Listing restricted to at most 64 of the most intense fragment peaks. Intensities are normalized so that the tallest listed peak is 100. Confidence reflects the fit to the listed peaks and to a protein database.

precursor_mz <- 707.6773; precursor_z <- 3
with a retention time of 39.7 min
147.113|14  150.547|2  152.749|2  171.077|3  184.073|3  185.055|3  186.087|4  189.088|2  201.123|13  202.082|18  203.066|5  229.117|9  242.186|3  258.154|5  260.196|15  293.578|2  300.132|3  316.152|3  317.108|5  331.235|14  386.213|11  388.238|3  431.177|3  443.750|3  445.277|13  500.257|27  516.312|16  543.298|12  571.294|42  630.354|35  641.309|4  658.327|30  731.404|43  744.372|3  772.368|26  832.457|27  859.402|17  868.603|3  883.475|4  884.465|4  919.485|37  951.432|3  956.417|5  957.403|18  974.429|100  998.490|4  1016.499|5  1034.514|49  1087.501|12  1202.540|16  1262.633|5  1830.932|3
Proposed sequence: RTQNASNSDLDSTTNANALK
Match confidence: 0.99
Modifications: none
Chemical formula: C83H141N29O36
Monoisotopic mass: 2120.0094 Da
Precursor mass error: +0.3 ppm
Matched intensity: 95%
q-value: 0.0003
Peak labels:
147.113|14(y1)  150.547|2(unknown)  152.749|2(unknown)  171.077|3(int(ST-H2O))  184.073|3(int(SN-H2O))  185.055|3(int(SD-H2O))  186.087|4(int(NA))  189.088|2(int(ST))  201.123|13(int(DL-CO))  202.082|18(int(SN))  203.066|5(int(SD))  229.117|9(int(DL))  242.186|3(y2-H2O)  258.154|5(b2)  260.196|15(y2)  293.578|2(unknown)  300.132|3(int(NAN))  316.152|3(int(SDL))  317.108|5(int(NSD))  331.235|14(y3)  386.213|11(b3)  388.238|3(unknown)  431.177|3(int(SDLD))  443.750|3(unknown)  445.277|13(y4)  500.257|27(b4)  516.312|16(y5)  543.298|12(a5)  571.294|42(b5)  630.354|35(y6)  641.309|4(b6-NH3)  658.327|30(b6)  731.404|43(y7)  744.372|3(a7)  772.368|26(b7)  832.457|27(y8)  859.402|17(b8)  868.603|3(unknown)  883.475|4(unknown)  884.465|4(unknown)  919.485|37(y9)  951.432|3(unknown)  956.417|5(b9-H2O)  957.403|18(b9-NH3)  974.429|100(b9)  998.490|4(unknown)  1016.499|5(y10-H2O)  1034.514|49(y10)  1087.501|12(b10)  1202.540|16(b11)  1262.633|5(y12)  1830.932|3(unknown)

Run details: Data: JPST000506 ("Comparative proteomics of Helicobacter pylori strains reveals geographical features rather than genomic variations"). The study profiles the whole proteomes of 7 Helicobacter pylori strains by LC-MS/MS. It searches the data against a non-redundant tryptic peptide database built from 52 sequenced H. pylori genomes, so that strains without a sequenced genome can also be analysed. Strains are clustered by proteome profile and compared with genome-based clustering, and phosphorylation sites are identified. Recorded for this sample: organism: Helicobacter pylori. The protease here was trypsin.